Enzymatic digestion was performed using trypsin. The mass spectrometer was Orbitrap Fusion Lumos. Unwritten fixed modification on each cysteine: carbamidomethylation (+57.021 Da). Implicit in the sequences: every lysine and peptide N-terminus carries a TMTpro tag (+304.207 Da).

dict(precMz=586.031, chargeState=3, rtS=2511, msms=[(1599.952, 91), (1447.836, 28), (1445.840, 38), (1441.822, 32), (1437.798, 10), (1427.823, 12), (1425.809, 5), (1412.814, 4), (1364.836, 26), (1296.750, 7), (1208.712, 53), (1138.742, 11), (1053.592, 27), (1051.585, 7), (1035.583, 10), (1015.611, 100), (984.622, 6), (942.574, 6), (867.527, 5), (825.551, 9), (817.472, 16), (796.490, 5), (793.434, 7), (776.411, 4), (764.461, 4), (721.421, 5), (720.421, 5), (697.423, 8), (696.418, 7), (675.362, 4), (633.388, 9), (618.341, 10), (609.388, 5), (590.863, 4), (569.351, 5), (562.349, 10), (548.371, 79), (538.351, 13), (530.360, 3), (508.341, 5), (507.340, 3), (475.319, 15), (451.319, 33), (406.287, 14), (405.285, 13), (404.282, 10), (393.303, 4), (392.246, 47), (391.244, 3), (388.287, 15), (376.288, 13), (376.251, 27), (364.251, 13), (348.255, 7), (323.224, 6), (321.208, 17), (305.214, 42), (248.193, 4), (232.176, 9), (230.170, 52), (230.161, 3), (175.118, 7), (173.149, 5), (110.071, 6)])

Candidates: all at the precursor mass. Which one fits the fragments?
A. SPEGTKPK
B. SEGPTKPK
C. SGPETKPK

(A)

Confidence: 99%
Peak identities:
451.319,y1+ +K
548.371,y2+ +P
1138.742,y5+ +GTK
1364.836,y7+ +PE
392.246,b1+ +S
618.341,b3+ +PE
675.362,b4+ +G
776.411,b5+ +T
1208.712,b6+ +K
530.360,y2-H2O+
364.251,a1+
720.421,int(EGTK)
817.472,int(PEGTK)
305.214,tag ion